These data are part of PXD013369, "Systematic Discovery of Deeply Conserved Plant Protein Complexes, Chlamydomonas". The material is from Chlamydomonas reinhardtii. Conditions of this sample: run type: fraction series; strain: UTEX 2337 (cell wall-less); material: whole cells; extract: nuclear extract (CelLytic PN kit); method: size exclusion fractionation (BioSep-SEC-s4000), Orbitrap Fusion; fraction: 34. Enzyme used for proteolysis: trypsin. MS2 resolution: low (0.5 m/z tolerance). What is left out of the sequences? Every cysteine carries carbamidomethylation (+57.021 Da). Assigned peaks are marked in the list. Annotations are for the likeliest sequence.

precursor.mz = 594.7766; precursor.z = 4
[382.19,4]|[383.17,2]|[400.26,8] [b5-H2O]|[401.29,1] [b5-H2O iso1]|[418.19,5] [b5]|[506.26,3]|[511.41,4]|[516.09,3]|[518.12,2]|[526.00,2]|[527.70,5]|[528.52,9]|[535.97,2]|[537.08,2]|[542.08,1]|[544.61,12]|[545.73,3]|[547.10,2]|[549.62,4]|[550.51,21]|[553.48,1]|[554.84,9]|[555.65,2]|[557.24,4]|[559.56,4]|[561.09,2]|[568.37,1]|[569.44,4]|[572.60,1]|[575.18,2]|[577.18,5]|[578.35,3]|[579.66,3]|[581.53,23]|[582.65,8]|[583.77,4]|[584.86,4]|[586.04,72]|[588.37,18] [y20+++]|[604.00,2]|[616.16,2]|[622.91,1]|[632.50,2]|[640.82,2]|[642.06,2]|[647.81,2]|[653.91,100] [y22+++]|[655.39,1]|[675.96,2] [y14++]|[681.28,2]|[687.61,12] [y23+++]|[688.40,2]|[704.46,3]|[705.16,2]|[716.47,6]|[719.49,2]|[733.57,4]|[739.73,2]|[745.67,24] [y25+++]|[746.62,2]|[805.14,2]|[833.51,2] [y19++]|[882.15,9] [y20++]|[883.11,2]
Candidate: AASSTPVPGGGGSSSGAYHGHGGAGHR
Reliability: 0.85
Could also be: anything else (0.15)
PTMs: none
Chemical formula: C97H146N36O35
Share of listed intensity explained: 40%
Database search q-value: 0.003
Protein: Mitogen-activated protein kinase (CHLRE_13g607300v5, A0A2K3D1L5)
Residues: 366-392
Protein's organism: Chlamydomonas reinhardtii
Residues the ladder does not order: P6-V7, G9-S13, S14-R27